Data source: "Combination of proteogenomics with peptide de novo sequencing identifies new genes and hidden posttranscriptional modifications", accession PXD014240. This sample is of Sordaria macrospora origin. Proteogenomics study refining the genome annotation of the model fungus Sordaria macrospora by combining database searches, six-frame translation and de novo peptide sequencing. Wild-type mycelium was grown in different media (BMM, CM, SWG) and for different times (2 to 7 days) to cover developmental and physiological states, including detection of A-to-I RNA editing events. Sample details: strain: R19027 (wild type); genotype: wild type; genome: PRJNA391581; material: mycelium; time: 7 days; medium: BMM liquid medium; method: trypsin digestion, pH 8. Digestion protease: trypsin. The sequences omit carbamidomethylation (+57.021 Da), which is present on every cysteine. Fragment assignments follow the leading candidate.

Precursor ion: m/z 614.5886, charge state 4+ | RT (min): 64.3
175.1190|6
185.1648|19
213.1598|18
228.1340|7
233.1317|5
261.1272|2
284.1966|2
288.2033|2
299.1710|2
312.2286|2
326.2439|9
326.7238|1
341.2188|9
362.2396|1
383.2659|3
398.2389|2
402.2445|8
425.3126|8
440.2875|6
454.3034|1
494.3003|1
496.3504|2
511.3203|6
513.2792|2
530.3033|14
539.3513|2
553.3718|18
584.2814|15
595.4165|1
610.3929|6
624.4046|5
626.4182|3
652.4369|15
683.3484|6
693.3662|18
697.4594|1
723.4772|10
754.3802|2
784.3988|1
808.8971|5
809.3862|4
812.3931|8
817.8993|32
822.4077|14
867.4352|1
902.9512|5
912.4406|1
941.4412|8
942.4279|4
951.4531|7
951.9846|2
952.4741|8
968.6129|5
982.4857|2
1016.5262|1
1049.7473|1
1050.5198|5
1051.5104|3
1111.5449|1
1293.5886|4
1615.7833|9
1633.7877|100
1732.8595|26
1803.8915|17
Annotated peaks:
175.1190 → y1+ +R
288.2033 → y2+ +L
402.2445 → y3+ +N
530.3033 → y4+ +Q
693.3662 → y5+ +Y
822.4077 → y6+ +E
951.4531 → y7+ +E
1050.5198 → y8+ +V
1633.7877 → y13+
1732.8595 → y14+ +V
1803.8915 → y15+ +A
951.9846 → y16++ +V
213.1598 → b2+ +IV
326.2439 → b3+ +L
425.3126 → b4+ +V
553.3718 → b5+ +Q
652.4369 → b6+ +V
723.4772 → b7+ +A
513.2792 → y4-NH3+
1615.7833 → y13-H2O+
185.1648 → a2+
228.1340 → VQ internal
299.1710 → QVA internal
312.2286 → VLV internal
341.2188 → LVQ internal
398.2389 → VQVA internal
440.2875 → VLVQ internal
584.2814 → PSRQD internal
683.3484 → PSRQDV internal
Call: IVLVQVAVPSRQDVEEYQNLR (confidence 99%)
PTMs: none | Formula: C108H179N31O34 | Theoretical neutral mass: 2454.3231 Da | Precursor error: +0.9 ppm | Share of listed intensity explained: 73% | Backbone bonds with an ion: 15 of 20 | Order taken from the database: I1-V2, P9-D13